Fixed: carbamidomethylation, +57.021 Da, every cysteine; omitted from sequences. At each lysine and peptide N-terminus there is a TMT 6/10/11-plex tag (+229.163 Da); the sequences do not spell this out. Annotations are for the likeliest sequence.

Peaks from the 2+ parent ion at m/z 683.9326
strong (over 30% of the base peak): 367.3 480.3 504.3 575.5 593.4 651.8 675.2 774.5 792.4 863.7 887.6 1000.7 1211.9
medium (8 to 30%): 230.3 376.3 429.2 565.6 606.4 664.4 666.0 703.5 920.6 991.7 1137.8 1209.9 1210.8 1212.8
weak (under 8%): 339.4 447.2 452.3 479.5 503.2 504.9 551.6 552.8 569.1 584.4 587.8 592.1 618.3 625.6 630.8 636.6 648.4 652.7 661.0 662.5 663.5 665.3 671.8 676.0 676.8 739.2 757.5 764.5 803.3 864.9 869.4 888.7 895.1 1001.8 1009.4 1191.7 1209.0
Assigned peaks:
| m/z | ion |
|---|---|
| 339.4 | a1 |
| 367.3 | b1 |
| 376.3 | y1 |
| 429.2 | y2-H2O |
| 447.2 | y2 |
| 452.3 | a2 |
| 480.3 | b2 |
| 504.3 | y3 |
| 565.6 | a3 |
| 575.5 | y4 |
| 593.4 | b3 |
| 636.6 | a4 |
| 664.4 | b4 |
| 665.3 | b4 isotope |
| 675.2 | precursor-H2O^2 |
| 703.5 | y5 |
| 757.5 | y6-NH3 |
| 764.5 | a5 |
| 774.5 | y6 |
| 792.4 | b5 |
| 863.7 | b6 |
| 887.6 | y7 |
| 888.7 | y7 isotope |
| 920.6 | b7 |
| 991.7 | b8 |
| 1000.7 | y8 |
| 1001.8 | y8 isotope |
Sequence: HIIAQAGAK (very strong, 99%)
PTMs: only the fixed ones | Molecular formula: C56[13C]8H109N15[15N]2O15 | Precursor mass error: +0.6 ppm | Bond coverage: 8 of 8 | Protein match: Phosphoglycerate kinase (PGK, A0SNX2) | Protein positions: 46-54

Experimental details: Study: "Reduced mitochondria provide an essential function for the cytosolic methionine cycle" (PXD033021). Sample species: Paratrimastix pyriformis. Protease: trypsin. Mass spectrometer: Orbitrap Fusion. Fragmentation method: CID. Expect fragment mass errors of up to 0.5 m/z.